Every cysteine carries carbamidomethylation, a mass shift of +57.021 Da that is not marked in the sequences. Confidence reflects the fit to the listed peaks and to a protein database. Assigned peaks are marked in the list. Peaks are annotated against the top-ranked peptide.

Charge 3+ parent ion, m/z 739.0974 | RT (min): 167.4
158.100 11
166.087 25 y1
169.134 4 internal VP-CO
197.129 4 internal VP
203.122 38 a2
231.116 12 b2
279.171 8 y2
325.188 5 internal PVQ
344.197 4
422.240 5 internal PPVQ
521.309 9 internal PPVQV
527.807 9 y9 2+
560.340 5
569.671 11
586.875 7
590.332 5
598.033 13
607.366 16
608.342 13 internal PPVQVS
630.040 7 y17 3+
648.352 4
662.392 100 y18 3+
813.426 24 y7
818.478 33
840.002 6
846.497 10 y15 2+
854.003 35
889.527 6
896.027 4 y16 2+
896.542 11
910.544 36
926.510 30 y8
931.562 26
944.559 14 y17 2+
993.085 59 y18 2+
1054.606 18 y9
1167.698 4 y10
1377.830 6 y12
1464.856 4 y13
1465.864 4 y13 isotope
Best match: MVPPVQVSPLIKLGRYSALF, 0.99
Modifications: none; Molecular formula: C105H171N25O25S; Theoretical neutral mass: 2214.2599 Da; Mass error: +4.7 ppm; Cleavages seen: 12 of 19; Protein match: ATP synthase F(0) complex subunit e, mitochondrial (ATP5ME, P56385); Protein positions: 1-20; Species: Homo sapiens; Order not shown by the fragments: M1-V2, Q6-V7, P9-L10, G14-A18

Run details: The specimen is from Homo sapiens. Conditions of this sample: material: glioblastoma cell line cells. These are HCD spectra.